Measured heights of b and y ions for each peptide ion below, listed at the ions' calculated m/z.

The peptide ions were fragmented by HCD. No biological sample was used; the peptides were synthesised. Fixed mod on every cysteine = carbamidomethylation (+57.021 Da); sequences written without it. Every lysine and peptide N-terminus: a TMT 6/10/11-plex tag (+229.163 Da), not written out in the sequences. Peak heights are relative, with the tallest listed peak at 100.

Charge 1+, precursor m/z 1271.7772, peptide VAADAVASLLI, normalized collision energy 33
245.186	4	y(2)
329.239	30	b(1)
400.276	28	b(2)
471.313	15	b(3)
586.340	99	b(4)
657.377	100	b(5)
756.445	94	b(6)
827.482	67	b(7)
914.514	69	b(8)
1027.599	25	b(9)
1140.683	27	b(10)

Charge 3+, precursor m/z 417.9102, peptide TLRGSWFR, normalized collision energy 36
175.119	100	y(1)
254.637	2	y(3)++
300.705	23	b(3)++
322.187	43	y(2)
329.216	7	b(4)++
331.218	72	b(1)
372.732	23	b(5)++
404.714	5	y(6)++
444.302	37	b(2)
461.256	16	y(7)++
465.772	32	b(6)++
508.267	42	y(3)
539.306	22	b(7)++
595.299	26	y(4)
652.320	82	y(5)
744.457	7	b(5)
930.536	5	b(6)

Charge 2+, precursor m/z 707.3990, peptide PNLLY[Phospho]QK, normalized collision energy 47
327.223	5	b(1)
376.276	57	y(1)
441.266	100	b(2)
504.334	25	y(2)
554.350	71	b(3)
667.434	50	b(4)
747.364	12	y(3)
860.448	7	y(4)
910.464	3	b(5)

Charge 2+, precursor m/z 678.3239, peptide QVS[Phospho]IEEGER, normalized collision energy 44
175.119	100	y(1)
304.162	6	y(2)
358.229	80	b(1)
361.183	58	y(3)
457.297	25	b(2)
490.226	35	y(4)
619.268	8	y(5)
732.352	8	y(6)

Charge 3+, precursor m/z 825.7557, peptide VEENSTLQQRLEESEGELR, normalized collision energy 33
175.119	33	y(1)
288.203	100	y(2)
329.239	22	b(1)
458.281	11	b(2)
474.267	22	y(4)
690.342	11	y(6)
707.878	11	b(10)++
819.384	11	y(7)
828.941	11	b(12)++
893.463	11	b(13)++
1001.500	11	b(15)++
1002.531	11	b(7)
1074.014	11	y(18)++
1094.532	44	b(17)++

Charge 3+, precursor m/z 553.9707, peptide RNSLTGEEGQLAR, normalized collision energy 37
175.119	92	y(1)
193.639	15	b(1)++
246.156	23	y(2)
250.661	15	b(2)++
294.177	38	b(3)++
350.719	15	b(4)++
359.240	23	y(3)
401.243	15	b(5)++
429.753	15	b(6)++
487.299	8	y(4)
494.275	54	b(7)++
544.320	92	y(5)
558.796	46	b(8)++
587.307	38	b(9)++
651.336	100	b(10)++
673.363	62	y(6)
707.878	23	b(11)++
743.397	15	b(12)++
802.405	23	y(7)
859.427	69	y(8)
960.474	46	y(9)

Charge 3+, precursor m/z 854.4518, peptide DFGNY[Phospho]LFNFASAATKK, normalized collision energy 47
345.197	80	b(1)
367.270	2	y(2)++
376.276	36	y(1)
417.794	3	y(3)++
453.313	4	y(4)++
488.831	2	y(5)++
492.266	27	b(2)
532.347	4	y(6)++
549.287	25	b(3)
567.866	2	y(7)++
641.400	2	y(8)++
663.330	100	b(4)
733.534	8	y(2)
834.581	8	y(3)
905.618	9	y(4)
906.360	50	b(5)
976.656	6	y(5)
1019.444	17	b(6)
1063.688	6	y(6)
1134.725	5	y(7)
1166.512	5	b(7)
1280.555	5	b(8)

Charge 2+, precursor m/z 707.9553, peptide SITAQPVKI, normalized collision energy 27
317.202	20	b(1)
430.286	30	b(2)
489.360	17	y(2)
531.334	22	b(3)
602.371	25	b(4)
642.408	97	b(8)++
685.481	100	y(4)
730.430	84	b(5)
813.540	18	y(5)
884.577	13	y(6)
926.551	10	b(7)
985.624	25	y(7)
1098.708	11	y(8)

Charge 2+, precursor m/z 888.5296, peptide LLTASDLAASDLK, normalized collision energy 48
343.254	100	b(1)
376.276	30	y(1)
456.338	41	b(2)
489.360	29	y(2)
557.386	21	b(3)
604.387	3	y(3)
628.423	7	b(4)
691.419	4	y(4)
715.455	4	b(5)
762.456	3	y(5)
830.482	25	b(6)
833.493	2	y(6)
943.566	3	b(7)
946.577	1	y(7)
1014.603	1	b(8)

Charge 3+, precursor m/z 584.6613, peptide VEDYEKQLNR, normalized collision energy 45
175.119	58	y(1)
289.162	11	y(2)
329.239	26	b(1)
402.246	10	y(3)
444.285	9	y(5)++
458.281	22	b(2)
508.806	2	y(6)++
530.305	9	y(4)
573.308	100	b(3)
590.338	21	y(7)++
611.840	26	b(6)++
647.851	4	y(8)++
675.869	10	b(7)++
712.373	5	y(9)++
736.371	26	b(4)
865.414	26	b(5)
887.562	3	y(5)
1016.605	2	y(6)
1179.668	4	y(7)
1294.695	2	y(8)
1423.738	9	y(9)

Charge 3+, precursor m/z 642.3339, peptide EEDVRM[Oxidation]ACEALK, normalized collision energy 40
359.213	12	b(1)
376.276	31	y(1)
429.730	8	b(5)++
488.255	14	b(2)
489.360	18	y(2)
560.397	24	y(3)
603.282	100	b(3)
661.860	3	y(9)++
689.440	13	y(4)
702.351	11	b(4)
719.373	10	y(10)++
849.470	8	y(5)
858.452	1	b(5)
920.507	9	y(6)

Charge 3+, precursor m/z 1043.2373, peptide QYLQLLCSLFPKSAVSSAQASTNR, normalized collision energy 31
120.081	10	F immonium
175.119	17	y(1)
358.229	29	b(1)
521.292	28	b(2)
634.376	21	b(3)
762.435	29	b(4)
816.947	100	y(14)++
834.406	10	y(8)
875.519	32	b(5)
890.481	45	y(15)++
921.438	27	y(9)
947.023	10	y(16)++
975.568	30	b(12)++
988.603	28	b(6)
990.539	34	y(17)++
1019.084	13	b(13)++
1020.507	15	y(10)
1054.603	19	b(14)++
1070.555	27	y(18)++
1104.137	12	b(15)++
1147.653	14	b(16)++
1148.634	18	b(7)
1178.576	16	y(12)
1183.639	26	y(20)++
1235.666	15	b(8)
1247.668	21	y(21)++
1304.210	12	y(22)++
1348.750	16	b(9)
1385.742	11	y(23)++
1495.818	28	b(10)
1632.887	22	y(14)